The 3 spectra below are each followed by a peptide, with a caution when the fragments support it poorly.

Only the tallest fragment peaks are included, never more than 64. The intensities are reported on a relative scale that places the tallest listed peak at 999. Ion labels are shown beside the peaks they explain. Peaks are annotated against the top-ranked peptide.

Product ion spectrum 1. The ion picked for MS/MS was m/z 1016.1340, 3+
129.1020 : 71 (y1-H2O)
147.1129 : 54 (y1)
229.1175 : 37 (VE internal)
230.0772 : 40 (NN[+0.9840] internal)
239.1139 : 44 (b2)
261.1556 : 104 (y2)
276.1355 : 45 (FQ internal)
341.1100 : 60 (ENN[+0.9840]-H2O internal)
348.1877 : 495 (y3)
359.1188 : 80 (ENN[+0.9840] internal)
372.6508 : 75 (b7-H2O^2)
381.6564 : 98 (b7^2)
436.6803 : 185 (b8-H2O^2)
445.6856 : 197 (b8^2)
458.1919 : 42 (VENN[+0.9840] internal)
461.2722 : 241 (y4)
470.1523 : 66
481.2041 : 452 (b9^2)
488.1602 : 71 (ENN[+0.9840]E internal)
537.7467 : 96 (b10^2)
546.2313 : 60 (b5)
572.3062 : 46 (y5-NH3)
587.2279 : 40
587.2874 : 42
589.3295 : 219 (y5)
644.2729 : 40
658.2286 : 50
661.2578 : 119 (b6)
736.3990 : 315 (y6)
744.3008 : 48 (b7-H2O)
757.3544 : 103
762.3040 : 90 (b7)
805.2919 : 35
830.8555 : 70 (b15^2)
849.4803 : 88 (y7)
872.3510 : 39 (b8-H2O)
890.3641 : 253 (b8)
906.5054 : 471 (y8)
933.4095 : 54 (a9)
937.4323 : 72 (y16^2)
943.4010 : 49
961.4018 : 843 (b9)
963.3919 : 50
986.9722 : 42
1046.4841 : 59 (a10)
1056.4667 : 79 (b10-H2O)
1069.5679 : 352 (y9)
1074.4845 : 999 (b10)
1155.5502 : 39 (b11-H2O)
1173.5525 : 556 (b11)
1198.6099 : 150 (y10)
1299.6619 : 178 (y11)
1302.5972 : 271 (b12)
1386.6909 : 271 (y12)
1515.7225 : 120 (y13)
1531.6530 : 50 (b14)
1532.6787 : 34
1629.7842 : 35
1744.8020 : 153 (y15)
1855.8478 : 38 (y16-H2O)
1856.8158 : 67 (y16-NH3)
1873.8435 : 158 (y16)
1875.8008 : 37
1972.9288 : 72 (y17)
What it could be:
* HTSGYDTQAIVENN[+0.9840]ESTEYGLFQISNK	low, 50%
* HTSGYDTQAIVEN[+0.9840]NESTEYGLFQISNK	low, 50%
From protein: Alpha-lactalbumin (LALBA, P00709)

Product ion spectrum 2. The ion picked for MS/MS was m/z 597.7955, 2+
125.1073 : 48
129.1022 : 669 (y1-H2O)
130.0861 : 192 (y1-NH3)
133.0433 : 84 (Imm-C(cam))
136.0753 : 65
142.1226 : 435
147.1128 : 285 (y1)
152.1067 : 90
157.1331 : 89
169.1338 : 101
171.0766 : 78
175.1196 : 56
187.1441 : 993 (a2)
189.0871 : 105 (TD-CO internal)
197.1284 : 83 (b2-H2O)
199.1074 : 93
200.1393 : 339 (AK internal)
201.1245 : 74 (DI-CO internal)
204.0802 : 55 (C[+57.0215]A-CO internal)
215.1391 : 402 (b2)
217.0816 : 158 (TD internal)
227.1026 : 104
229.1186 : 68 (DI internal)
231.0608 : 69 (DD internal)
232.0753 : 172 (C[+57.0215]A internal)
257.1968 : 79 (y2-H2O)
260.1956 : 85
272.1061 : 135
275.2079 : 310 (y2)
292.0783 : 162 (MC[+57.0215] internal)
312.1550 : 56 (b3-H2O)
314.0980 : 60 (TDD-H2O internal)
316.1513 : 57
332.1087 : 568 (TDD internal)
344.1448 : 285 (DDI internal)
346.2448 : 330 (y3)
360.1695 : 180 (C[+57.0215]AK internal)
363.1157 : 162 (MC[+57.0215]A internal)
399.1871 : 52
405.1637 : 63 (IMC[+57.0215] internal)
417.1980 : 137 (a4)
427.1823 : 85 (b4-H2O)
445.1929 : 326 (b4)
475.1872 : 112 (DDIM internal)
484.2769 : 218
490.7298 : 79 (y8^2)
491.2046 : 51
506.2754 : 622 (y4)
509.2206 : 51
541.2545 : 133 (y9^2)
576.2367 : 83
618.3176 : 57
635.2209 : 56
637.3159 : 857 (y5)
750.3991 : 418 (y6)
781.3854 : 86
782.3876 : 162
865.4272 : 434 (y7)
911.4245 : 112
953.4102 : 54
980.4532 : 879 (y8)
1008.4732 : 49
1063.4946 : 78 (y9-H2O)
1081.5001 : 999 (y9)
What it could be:
* ITDDIMC[+57.0215]AKK	high, 99%
Mods: carbamidomethylation on C7 | Monoisotopic mass: 1193.5784 Da | From protein: Alpha-lactalbumin (LALBA, P00709) | Order taken from the database: none

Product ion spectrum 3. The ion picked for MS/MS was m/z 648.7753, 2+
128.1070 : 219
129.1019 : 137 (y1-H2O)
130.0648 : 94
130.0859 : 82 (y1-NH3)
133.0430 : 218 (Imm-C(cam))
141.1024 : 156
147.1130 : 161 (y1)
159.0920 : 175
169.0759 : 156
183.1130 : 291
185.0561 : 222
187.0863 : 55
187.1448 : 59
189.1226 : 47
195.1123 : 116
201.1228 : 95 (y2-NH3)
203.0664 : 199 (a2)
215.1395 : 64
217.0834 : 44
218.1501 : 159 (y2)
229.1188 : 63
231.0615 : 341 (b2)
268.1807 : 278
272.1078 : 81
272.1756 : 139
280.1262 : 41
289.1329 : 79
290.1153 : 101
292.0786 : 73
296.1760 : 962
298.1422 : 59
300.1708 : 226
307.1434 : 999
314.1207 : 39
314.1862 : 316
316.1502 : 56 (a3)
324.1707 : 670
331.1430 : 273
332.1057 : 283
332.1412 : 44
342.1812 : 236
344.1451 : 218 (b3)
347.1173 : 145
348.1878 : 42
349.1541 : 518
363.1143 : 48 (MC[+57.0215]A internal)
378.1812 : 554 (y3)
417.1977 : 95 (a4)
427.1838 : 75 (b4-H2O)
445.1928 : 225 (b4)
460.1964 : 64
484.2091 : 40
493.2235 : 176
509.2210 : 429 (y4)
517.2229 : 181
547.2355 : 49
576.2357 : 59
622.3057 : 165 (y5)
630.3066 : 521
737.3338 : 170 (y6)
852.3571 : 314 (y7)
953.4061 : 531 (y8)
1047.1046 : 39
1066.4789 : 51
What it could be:
* DDITDDIMC[+57.0215]AK	high, 99%
Mods: carbamidomethylation on C9 | Monoisotopic mass: 1295.5374 Da | From protein: Alpha-lactalbumin (LALBA, P00709) | Order taken from the database: none

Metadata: The sample comes from Homo sapiens. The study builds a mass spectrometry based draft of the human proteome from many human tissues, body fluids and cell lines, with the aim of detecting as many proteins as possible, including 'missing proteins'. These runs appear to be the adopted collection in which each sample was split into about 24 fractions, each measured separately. Fragmentation: HCD.